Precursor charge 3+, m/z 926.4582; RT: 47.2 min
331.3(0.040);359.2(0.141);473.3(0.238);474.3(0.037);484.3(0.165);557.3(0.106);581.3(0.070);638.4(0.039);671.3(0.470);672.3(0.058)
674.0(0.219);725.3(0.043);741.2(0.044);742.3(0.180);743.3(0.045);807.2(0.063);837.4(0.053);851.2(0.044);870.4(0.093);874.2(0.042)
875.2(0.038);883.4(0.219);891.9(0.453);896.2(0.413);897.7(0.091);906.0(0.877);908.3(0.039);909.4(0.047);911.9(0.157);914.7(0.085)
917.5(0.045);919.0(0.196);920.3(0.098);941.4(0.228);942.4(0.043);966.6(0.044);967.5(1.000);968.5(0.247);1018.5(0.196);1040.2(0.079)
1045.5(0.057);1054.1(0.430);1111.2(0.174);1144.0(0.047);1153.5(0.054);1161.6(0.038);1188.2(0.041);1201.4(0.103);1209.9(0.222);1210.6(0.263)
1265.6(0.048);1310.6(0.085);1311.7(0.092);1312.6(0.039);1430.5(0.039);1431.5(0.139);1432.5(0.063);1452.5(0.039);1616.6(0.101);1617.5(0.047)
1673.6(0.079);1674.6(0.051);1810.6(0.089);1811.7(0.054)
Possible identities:
* [+229.1629]-EPTPATN[+0.9840]GC[+57.0215]TGDANGHPQAPTPK[+229.1629], fairly high
Theoretical neutral mass: 2776.3492 Da
Explained intensity: 71%
Cleavages seen: 14 of 22
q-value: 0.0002
Protein match: Inositol-3-phosphate synthase 1 (Isyna1, Q9JHU9)
Protein's organism: Mus musculus
Order taken from the database: P2-T3, P4-A5, T6-N7, G8-D12, P20-T21
Ion assignments:
359.2,b1 or y1-NH3
473.3,y2
474.3,y2 iso1
484.3,y7 2+
557.3,b3 or y3-NH3
581.3,y9 2+
638.4,y10 2+
671.3,y4
672.3,y4 iso1
674.0,y11 2+
725.3,b5
742.3,y5
743.3,y5 iso1
807.2,y22 3+
837.4,b15 2+
870.4,y6
906.0,b16 2+
919.0,y16 2+
920.3,p-H2O 3+
941.4,b7
942.4,b7 iso1
967.5,y7
968.5,y7 iso1
1018.5,b18 2+
1054.1,b19 2+
1111.2,y20 2+
1144.0,b21-H2O 2+
1201.4,b22 2+
1209.9,y22 2+
1431.5,b12
1432.5,b12 iso1
1616.6,b14
1617.5,b14 iso1
1673.6,b15
1674.6,b15 iso1
1810.6,b16
1811.7,b16 iso1

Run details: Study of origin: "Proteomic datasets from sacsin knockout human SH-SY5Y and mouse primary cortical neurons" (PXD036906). The sample analysed here came from Mus musculus. Protein cleavage by trypsin. Dissociation method: CID. Low-resolution MS/MS; allow 0.5 m/z on fragment masses.